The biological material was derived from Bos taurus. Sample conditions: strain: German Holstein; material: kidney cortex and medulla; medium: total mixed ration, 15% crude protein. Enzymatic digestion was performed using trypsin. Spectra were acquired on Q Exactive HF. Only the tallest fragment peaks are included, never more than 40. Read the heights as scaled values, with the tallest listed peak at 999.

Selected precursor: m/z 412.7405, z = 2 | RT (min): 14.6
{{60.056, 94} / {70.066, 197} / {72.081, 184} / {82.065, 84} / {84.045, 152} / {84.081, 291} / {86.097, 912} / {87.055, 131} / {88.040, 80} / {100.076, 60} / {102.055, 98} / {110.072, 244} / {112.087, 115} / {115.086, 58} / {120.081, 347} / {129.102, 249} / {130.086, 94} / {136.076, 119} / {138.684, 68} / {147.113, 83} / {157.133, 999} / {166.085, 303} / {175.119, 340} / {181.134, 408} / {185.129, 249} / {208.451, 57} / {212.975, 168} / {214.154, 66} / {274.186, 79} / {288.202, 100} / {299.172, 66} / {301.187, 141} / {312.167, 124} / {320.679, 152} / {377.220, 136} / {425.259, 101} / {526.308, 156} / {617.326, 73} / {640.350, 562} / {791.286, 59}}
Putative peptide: ALNTHLR (very high, 99%)
Modified residues: none
Formula: C35H61N13O10
Monoisotopic mass: 823.4664 Da
Share of listed intensity explained: 55%
Protein: Probable D-lactate dehydrogenase, mitochondrial (LDHD, A0AAA9SMC1)
Order not fixed by the main ion series: none
Annotated peaks: immonium L/I at 86.097, immonium N at 87.055, immonium H at 110.072, immonium R-NH3 at 112.087, a2 at 157.133, y1 at 175.119, b2 at 185.129, y2 at 288.202, b3 at 299.172, y5-NH3(2+) at 312.167, y5(2+) at 320.679, y6(2+) at 377.220, y3 at 425.259, y4 at 526.308, y5 at 640.350